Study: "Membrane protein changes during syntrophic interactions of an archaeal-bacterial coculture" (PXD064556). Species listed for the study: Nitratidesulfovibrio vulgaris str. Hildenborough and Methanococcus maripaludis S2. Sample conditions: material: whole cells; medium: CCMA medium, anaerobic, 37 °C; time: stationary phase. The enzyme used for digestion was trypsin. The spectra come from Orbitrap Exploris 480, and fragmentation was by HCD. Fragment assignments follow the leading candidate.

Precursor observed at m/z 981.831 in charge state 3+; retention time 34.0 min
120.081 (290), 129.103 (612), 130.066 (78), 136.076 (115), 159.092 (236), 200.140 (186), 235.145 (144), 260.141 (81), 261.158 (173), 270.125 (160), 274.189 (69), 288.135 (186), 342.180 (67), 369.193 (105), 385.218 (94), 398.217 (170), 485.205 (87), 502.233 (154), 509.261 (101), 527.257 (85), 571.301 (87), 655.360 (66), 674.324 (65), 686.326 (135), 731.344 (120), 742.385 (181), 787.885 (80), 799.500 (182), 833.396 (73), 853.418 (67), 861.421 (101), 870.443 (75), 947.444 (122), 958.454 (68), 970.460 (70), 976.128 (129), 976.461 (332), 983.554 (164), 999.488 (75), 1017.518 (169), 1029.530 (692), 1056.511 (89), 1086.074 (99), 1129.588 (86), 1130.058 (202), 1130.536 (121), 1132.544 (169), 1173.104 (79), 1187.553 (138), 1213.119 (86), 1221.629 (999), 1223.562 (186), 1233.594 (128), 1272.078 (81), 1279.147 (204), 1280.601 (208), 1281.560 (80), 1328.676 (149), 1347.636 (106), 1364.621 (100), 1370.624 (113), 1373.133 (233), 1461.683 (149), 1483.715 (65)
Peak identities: y_7 at 799.50 | y_19^2 at 1029.53 | y_20^2 at 1086.07 | y_21^2 at 1129.59 | y_22^2 at 1173.10 | y_23^2 at 1221.63 | y_24^2 at 1279.15 | y_25^2 at 1328.68 | b_2 at 288.14 | b_4 at 502.23 | b_6 at 686.33 | y_23-NH3^2 at 1213.12 | b_2-H2O at 270.13 | b_3-H2O at 369.19 | a_2 at 260.14 | imm(F) at 120.08 | imm(W) at 159.09
Candidate: WTVDPSSLPFSTTSDLSAHDGIIGQRR, 90%
Mods: none
Chemical formula: C128H199N37O43
Theoretical neutral mass: 2942.4522 Da
Intensity explained: 39%
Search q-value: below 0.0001
Protein: endopeptidase La (DVU_1472, Q72C12)
Likely interfering peptide: AKGQWDFNFEFLNNTDFQSKEHGGK/3 at m/z 982.13, with b_2 at 200.14 | y_3 at 261.16 | y_4 at 398.22 | y_5 at 527.26 | b_5 at 571.30 | y_6 at 655.36 | y_7 at 742.39 | b_7 at 833.40 | y_8 at 870.44 | b_8 at 947.44 | y_9 at 1017.52 | y_10 at 1132.54 | b_10 at 1223.56 | y_11 at 1233.59 | y_12 at 1347.64 | b_11 at 1370.62 | y_13 at 1461.68 | b_12 at 1483.72